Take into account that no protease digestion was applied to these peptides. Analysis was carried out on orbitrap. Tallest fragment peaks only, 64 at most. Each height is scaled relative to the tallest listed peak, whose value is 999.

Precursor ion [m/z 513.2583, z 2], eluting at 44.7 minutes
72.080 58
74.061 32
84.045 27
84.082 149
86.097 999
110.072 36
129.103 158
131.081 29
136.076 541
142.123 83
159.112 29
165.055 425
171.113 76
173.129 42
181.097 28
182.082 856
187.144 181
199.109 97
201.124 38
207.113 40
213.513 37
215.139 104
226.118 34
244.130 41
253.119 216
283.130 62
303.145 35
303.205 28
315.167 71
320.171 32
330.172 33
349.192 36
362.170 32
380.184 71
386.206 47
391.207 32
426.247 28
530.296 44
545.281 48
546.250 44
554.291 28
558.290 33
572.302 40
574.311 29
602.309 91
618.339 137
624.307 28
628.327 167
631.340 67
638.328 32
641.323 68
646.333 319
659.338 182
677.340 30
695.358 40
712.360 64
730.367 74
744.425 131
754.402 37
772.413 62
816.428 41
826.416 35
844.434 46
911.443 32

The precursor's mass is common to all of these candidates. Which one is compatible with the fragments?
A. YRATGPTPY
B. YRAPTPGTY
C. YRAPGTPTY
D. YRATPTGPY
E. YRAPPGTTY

YRAPGTPTY, choice C. Count of matched b and y ions: 6 for A, 5 for B, 8 for C, 4 for D and 5 for E.

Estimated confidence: 99%
Peak identities: 74.061 = imm(T), 136.076 = imm(Y), 182.082 = y1, 226.118 = internal-APG, 283.130 = y2, 303.145 = b2-NH3, 320.171 = b2, 362.170 = y3-H2O, 380.184 = y3, 391.207 = b3, 545.281 = b5, 618.339 = a6, 628.327 = b6-H2O, 646.333 = b6, 826.416 = b8-H2O, 844.434 = b8